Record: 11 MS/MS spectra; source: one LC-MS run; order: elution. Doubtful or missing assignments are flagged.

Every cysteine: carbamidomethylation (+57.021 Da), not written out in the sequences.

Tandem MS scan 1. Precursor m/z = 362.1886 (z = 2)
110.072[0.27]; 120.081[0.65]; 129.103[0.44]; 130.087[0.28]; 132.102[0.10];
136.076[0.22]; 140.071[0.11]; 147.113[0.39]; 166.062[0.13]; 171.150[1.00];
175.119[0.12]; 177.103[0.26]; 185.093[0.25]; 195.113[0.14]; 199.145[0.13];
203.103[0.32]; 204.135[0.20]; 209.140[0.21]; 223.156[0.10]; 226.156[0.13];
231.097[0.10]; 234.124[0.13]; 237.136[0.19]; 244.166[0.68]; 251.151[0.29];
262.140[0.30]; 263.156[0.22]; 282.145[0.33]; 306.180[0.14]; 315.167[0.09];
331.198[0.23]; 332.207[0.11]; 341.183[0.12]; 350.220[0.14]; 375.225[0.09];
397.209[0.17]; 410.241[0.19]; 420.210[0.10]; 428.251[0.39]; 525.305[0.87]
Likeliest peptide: GFVSEGK
Estimated probability: 60%
Other possibilities: none close
Marked peaks: 120.081 = immonium F; 129.103 = y1-18; 130.087 = y1-17; 147.113 = y1; 177.103 = a2; 204.135 = y2; 315.167 = y3-18; 420.210 = y4

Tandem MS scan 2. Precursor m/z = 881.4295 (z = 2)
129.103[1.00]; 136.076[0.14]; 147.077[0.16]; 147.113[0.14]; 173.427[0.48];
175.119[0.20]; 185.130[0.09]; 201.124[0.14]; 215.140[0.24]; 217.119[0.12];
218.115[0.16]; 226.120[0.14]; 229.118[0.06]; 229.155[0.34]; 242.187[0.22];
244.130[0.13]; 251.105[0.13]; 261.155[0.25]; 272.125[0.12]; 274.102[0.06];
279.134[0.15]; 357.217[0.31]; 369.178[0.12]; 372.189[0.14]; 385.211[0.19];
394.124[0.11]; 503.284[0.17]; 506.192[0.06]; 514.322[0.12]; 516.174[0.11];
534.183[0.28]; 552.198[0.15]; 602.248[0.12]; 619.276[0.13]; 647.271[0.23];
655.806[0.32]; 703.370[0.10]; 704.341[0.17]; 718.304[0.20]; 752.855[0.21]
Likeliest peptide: LKDLSEDEEAEIENK
Estimated probability: 80%
Other possibilities: none close
Marked peaks: 129.103 = y1-18; 147.113 = y1; 242.187 = b2; 244.130 = y2-17; 261.155 = y2; 357.217 = b3; 372.189 = y3-18; 503.284 = y4; 703.370 = y6

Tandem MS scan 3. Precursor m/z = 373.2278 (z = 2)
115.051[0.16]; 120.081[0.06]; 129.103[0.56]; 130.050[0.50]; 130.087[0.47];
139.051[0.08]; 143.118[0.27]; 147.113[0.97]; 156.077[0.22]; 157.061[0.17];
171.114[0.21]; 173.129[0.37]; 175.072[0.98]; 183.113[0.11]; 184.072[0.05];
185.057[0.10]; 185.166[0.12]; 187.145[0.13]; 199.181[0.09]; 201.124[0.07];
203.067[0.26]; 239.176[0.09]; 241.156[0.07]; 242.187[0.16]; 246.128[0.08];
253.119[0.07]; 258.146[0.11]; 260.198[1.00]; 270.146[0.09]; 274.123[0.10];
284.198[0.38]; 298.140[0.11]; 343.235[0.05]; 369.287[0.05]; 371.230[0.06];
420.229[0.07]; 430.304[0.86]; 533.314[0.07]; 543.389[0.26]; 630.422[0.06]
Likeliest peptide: DSLGIIK
Estimated probability: 90%
Other possibilities: none close
Formula: C33H60N8O11; Calculated mass: 744.4382 Da; Error: +3.9 ppm
Marked peaks: 129.103 = y1-18; 130.087 = y1-17; 143.118 = int LG-28; 147.113 = y1; 171.114 = int LG; 173.129 = int SL-28; 175.072 = a2; 183.113 = int SL-18; 185.057 = b2-18; 201.124 = int SL; 203.067 = b2; 242.187 = y2-18; 258.146 = int SLG; 260.198 = y2; 284.198 = int LGI; 298.140 = b3-18; 371.230 = int SLGI; 430.304 = y4; 543.389 = y5; 630.422 = y6

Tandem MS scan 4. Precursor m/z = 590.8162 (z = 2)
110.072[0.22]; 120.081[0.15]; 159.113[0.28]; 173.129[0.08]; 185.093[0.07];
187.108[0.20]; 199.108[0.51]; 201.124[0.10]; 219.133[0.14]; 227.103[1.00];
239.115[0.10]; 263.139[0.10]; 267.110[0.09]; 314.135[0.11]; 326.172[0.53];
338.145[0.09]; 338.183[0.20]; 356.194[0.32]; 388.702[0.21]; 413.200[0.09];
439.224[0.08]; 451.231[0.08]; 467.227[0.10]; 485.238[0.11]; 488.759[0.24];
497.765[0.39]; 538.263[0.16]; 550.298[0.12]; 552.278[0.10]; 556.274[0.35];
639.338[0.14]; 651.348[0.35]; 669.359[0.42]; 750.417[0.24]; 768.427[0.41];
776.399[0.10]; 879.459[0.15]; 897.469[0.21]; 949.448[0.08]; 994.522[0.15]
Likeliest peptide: no reliable match

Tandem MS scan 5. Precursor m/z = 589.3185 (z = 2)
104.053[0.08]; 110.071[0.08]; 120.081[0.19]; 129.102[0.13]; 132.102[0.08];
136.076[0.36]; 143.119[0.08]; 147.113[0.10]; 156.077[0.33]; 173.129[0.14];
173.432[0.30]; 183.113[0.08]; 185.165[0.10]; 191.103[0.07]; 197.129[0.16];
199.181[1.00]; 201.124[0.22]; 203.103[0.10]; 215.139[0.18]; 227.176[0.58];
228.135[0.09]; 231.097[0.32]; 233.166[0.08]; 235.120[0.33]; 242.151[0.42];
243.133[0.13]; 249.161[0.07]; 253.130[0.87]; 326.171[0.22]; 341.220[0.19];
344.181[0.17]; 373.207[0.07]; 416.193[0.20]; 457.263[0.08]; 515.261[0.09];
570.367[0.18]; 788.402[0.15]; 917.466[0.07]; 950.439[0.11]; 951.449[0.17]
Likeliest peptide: no confident match

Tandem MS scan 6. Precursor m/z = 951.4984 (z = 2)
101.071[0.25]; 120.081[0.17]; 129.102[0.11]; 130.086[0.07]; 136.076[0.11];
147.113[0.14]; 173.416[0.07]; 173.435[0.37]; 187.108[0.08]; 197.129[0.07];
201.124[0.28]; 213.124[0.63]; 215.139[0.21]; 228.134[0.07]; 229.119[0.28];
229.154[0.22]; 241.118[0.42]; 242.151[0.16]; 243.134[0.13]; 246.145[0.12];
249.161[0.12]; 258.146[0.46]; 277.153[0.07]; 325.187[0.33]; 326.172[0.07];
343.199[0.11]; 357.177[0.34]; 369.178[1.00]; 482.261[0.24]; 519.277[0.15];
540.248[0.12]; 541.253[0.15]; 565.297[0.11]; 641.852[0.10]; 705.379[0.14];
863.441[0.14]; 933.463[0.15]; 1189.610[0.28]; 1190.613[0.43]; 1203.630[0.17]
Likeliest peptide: not identified

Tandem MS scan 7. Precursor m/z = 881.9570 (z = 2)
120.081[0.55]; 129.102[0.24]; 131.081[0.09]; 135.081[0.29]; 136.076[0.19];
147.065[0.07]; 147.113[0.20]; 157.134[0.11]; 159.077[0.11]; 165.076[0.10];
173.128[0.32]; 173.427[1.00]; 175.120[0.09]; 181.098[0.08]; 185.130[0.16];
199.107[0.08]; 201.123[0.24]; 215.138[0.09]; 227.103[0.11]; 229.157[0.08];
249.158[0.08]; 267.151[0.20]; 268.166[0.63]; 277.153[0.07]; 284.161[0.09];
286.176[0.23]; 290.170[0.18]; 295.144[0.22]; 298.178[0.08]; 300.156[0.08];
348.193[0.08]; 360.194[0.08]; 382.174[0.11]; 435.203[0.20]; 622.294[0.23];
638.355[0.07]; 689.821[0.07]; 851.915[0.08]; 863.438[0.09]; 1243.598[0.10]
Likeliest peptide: unassigned

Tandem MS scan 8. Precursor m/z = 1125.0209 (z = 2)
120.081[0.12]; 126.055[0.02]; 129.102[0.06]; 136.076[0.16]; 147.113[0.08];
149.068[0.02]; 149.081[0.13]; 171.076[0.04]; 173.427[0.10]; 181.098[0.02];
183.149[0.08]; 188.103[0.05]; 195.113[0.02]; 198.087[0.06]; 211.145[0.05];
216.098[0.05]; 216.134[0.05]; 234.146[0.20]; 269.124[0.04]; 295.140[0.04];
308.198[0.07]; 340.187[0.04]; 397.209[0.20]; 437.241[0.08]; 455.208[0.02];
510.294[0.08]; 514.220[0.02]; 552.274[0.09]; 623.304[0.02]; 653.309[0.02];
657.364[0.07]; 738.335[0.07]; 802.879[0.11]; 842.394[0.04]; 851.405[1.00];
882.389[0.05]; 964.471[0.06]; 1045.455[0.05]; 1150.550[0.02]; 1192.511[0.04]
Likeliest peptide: unassigned

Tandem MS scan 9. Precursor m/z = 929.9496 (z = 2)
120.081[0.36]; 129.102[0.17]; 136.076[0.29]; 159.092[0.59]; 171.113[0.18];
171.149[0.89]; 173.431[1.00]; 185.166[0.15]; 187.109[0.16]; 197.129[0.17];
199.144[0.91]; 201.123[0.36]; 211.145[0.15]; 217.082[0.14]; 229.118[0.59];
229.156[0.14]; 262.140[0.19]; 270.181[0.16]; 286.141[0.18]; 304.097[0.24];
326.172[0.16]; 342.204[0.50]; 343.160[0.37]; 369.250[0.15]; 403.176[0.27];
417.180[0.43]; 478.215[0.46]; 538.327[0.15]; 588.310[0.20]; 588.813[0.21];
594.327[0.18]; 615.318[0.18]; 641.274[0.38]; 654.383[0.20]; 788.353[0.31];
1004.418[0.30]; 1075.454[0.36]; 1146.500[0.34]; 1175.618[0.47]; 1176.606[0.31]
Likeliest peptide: no peptide assigned

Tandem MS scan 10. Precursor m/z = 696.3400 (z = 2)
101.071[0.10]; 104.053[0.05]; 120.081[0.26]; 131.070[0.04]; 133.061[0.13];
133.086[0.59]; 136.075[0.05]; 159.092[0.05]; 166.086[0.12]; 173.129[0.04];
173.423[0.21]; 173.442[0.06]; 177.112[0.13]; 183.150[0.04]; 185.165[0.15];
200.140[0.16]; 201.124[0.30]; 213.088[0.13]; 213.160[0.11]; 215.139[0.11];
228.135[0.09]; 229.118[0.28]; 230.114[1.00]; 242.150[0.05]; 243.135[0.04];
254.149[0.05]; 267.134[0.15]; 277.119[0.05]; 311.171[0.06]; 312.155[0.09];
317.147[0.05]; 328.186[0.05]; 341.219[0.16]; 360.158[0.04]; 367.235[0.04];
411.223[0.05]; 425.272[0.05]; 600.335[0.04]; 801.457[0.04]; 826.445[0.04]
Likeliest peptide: no confident match

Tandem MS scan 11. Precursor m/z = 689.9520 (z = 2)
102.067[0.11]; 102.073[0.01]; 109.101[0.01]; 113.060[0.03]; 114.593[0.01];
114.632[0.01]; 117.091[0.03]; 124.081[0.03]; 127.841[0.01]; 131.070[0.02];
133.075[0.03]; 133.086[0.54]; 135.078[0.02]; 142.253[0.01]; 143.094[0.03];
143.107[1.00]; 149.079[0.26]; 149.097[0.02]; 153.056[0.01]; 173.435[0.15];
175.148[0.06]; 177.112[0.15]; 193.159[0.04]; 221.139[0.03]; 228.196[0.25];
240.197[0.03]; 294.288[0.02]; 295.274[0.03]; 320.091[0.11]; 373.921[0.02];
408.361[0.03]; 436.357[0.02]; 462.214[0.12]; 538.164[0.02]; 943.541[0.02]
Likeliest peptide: no peptide assigned

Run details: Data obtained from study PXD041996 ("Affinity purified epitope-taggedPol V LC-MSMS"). Taxon: Arabidopsis thaliana. The sample: strain: T87 cell line; material: cultured cells; genotype: stably expressing 3xFLAG-10xHis-NRPE1 and GFP; extract: anti-FLAG affinity purified Pol V complex; medium: JPL3 medium. Proteins were digested with trypsin. Instrument used: Q Exactive. Fragmentation used: HCD.